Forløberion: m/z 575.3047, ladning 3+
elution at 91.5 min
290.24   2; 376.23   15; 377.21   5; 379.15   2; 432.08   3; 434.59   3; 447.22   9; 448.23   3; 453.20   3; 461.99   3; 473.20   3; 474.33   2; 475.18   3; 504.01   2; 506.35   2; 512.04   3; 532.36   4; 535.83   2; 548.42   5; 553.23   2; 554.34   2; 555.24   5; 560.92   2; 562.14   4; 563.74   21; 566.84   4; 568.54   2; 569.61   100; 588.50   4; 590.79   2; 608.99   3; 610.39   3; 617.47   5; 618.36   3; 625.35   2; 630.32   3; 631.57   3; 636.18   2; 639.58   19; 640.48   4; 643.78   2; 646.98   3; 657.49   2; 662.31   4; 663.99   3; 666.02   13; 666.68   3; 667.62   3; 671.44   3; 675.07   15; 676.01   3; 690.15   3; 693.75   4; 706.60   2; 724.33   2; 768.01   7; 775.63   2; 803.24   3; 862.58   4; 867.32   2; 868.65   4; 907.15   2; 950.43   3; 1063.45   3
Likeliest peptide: TASNVEEAFINTAK[+229.1629]
Certainty: 0.99
Next best: n/a
Elemental formula: C72[13C]4H123N18[15N]O26 | Matched intensity: 52% | Cleavages seen: 5 of 13 | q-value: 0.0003 | Protein's organism: Homo sapiens | Observed mass: 1722.892 Da | Residues the ladder does not order: T1-V5, E6-I10
Peaks accounted for: 569.61 (prec-H2O+++) | 639.58 (b12++) | 675.07 (b13++) | 376.23 (y1+) | 666.02 (b13-H2O++) | 447.22 (y2+) | 548.42 (y3+) | 377.21 (y1+ iso1) | 662.31 (y4+) | 448.23 (y2+ iso1) | 473.20 (b5+)

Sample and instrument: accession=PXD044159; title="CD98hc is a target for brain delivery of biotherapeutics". The sample material stems from Homo sapiens. The digesting enzyme was trypsin. Instrument: Orbitrap Fusion; fragmentation: CID. MS2 resolution: low (0.5 m/z tolerance).